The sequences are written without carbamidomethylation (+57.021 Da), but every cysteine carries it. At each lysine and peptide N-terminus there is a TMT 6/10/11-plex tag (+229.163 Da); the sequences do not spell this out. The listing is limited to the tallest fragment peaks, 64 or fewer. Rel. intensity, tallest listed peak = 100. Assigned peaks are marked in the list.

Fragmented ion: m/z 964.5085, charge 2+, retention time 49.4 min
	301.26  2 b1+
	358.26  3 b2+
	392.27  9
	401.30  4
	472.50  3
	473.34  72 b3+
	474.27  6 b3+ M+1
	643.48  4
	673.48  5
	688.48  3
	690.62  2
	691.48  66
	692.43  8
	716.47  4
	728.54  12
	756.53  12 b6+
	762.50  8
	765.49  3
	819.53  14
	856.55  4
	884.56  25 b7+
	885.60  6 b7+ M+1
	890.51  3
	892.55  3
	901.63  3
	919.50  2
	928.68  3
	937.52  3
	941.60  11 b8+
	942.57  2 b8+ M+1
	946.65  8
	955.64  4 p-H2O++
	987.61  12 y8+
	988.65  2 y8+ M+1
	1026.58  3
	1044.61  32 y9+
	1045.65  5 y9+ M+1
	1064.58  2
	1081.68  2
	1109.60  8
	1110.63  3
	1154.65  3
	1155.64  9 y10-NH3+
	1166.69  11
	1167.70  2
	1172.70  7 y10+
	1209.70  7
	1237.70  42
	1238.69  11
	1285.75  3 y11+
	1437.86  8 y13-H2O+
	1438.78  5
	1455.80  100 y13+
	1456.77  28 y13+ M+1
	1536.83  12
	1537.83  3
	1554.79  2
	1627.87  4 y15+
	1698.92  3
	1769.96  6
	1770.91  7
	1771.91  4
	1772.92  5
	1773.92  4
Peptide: AGDP(ox)GLQGP(ox)AGAP(ox)GEK (prob. 0.40)

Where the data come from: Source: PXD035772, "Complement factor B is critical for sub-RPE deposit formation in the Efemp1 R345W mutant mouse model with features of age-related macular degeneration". The biological material was derived from Mus musculus. Enzymatic digestion was performed using trypsin. Spectra were recorded on Orbitrap Fusion Lumos using CID fragmentation. MS2 resolution: low (0.5 m/z tolerance).